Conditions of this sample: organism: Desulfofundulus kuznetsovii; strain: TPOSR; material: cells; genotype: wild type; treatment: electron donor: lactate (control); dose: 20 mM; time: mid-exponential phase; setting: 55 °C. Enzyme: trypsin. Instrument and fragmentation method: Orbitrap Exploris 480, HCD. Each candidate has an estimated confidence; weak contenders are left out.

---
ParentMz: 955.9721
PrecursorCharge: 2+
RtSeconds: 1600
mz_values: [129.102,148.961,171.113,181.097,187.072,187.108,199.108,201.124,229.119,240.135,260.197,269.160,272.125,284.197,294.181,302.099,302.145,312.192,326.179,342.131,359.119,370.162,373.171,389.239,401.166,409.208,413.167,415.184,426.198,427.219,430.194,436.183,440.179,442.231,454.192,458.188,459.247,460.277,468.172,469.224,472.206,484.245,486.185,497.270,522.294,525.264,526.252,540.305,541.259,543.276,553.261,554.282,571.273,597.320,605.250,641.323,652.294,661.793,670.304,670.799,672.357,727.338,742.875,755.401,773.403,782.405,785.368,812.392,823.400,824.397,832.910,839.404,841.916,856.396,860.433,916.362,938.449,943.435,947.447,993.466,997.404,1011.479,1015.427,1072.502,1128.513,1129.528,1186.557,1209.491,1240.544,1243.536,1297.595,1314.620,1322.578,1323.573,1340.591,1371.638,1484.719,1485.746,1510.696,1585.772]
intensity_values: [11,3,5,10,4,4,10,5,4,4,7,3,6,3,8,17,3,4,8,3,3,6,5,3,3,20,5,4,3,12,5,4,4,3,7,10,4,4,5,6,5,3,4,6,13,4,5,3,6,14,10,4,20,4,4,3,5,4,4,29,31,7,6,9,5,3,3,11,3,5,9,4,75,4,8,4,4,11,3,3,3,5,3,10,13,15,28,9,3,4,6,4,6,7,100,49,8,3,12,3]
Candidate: DLPTIGQGGPDSTPDAEKI
Chance of being right: 0.50
Alternative assignments: DLPTIGQGGPDSTPDAEKL, probability 0.50
Mass alone cannot separate the I and L versions.
Measured neutral mass: 1909.930 Da
Peak identities (top candidate):
ion	m/z
y17++	841.916
y14	1371.638
y6	672.357
y12	1186.557
b4-H2O	409.208
y11	1129.528
b5-H2O	522.294
b4	427.219
y17-H2O++	832.910
y7-H2O	755.401
int. LPT-H2O	294.181
y15	1484.719
y8	860.433
y2	260.197
int. PTIGQ	497.270
y13-NH3	1297.595
int. PDAEK	541.259
a2	201.124
int. PDAE	413.167
y7	773.403
y13	1314.620
b2	229.119
int. LPT	312.192
y4	460.277
b6	597.320
y16	1585.772
int. PDST	401.166
y3	389.239
b8	782.405
prec-NH3++	947.447
b5	540.305